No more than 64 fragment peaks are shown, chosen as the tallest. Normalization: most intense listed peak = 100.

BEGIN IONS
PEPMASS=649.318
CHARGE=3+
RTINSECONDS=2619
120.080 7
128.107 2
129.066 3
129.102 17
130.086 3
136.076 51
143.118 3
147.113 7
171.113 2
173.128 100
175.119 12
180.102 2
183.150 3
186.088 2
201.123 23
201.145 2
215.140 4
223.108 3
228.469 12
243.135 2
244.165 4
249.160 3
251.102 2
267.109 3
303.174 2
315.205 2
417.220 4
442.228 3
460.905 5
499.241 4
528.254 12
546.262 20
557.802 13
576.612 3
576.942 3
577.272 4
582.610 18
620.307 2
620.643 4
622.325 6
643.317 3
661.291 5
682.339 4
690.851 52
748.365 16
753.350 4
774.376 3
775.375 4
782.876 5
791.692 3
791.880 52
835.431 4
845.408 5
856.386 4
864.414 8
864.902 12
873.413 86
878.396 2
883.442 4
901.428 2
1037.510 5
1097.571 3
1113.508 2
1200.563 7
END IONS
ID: SLYSDHELRALDENQR
Chance of being right: 99%
Close rivals: none in contention
Formula: C81H128N26O30 | Calculated monoisotopic mass: 1944.9290 Da | Bond coverage: 14 of 15 | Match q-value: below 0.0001 | Protein's organism: Homo sapiens | Order not shown by the fragments: L8-R9
Explained peaks: immonium Y at 136.076, a2 at 173.128, y1 at 175.119, b2 at 201.123, int. EL-CO at 215.140, int. YS-CO at 223.108, int. EL at 243.135, int. YS at 251.102, int. HE at 267.109, y2 at 303.174, y3 at 417.220, y4-H2O at 528.254, y4 at 546.262, y9 2+ at 557.802, y14 3+ at 582.610, y15 3+ at 620.307, y15 3+ isotope at 620.643, y10 2+ at 622.325, p-H2O 3+ at 643.317, y5 at 661.291, y11-NH3 2+ at 682.339, y11 2+ at 690.851, y12 2+ at 748.365, y6 at 774.376, y13-H2O 2+ at 782.876, y13 2+ at 791.880, y7 at 845.408, y14-H2O 2+ at 864.414, y14-NH3 2+ at 864.902, y14 2+ at 873.413, y9-NH3 at 1097.571

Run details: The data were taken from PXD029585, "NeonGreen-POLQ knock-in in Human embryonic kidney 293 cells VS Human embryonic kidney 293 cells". Organism(s): Homo sapiens. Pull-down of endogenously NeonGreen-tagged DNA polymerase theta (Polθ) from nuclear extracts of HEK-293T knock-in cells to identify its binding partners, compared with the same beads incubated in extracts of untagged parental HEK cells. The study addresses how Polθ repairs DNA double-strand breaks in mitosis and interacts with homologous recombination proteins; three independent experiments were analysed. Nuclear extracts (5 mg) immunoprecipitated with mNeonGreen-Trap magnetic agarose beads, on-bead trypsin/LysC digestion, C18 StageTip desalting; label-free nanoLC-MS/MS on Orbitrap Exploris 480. The protein sample was treated with trypsin for digestion. Run on Orbitrap Exploris 480, fragmented with HCD.